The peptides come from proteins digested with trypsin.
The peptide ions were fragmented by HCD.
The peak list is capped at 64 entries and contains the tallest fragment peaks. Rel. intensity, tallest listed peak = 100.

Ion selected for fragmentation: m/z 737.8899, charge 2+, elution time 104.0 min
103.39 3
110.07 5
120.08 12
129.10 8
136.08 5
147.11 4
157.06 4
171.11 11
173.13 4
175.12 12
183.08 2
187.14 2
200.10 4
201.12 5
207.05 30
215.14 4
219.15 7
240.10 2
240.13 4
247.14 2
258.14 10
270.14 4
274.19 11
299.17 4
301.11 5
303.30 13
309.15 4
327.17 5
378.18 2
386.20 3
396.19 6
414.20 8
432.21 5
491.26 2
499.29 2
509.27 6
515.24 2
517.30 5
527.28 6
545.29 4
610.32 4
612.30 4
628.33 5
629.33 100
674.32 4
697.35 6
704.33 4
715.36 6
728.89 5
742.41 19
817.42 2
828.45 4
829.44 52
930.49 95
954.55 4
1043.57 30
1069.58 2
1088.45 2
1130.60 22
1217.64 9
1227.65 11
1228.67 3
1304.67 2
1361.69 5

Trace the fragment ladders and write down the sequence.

Precursor neutral mass is 1473.765 Da (m/z 737.8899, charge state 2+).

The y ions, taken from the C-terminus, build up from water plus a proton (19.018):
y1 175.12: +156.10 = R
y2 274.19: +99.07 = V
y? 629.33: +355.14 = a gap, not read here
y? 742.41: +113.08 = L/I
y? 829.44: +87.03 = S
y? 930.49: +101.05 = T
y? 1043.57: +113.08 = L/I
y? 1130.60: +87.03 = S
y? 1217.64: +87.04 = S
y? 1304.67: +87.03 = S
y? 1361.69: +57.02 = G
How far from the last y ion to MH+? 113.08 = L/I

b-ion ladder, read starting at the N-terminus, from a single proton (1.007):
b2 171.11: +170.10 = a mass that would fit A + V, or G + L/I
b3 258.14: +87.03 = S
b5 432.21: +174.07 = tentatively S + S
b6 545.29: +113.08 = L/I

These steps get as far as LGSSSLTSL[355.14 Da]VR, leaving the gaps open. L = Leu or Ile.

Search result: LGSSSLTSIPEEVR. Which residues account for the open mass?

355.14: PEE, 355.138 by calculation
Peptide mass: 1473.767 Da (calculated).

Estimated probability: 0.99
Peak identities:
175.12: y1
274.19: y2
629.33: y5
742.41: y6
829.44: y7
930.49: y8
1043.57: y9
1130.60: y10
1217.64: y11
1304.67: y12
1361.69: y13
171.11: b2
258.14: b3
432.21: b5
545.29: b6
386.20: y3-NH3
515.24: y4-NH3
612.30: y5-NH3
240.13: b3-H2O
327.17: b4-H2O
414.20: b5-H2O
527.28: b6-H2O
628.33: b7-H2O
715.36: b8-H2O
828.45: b9-H2O
517.30: a6
728.89: precursor-H2O 2+
173.13: int SL-CO
187.14: int LT-CO
201.12: int SL
215.14: int LT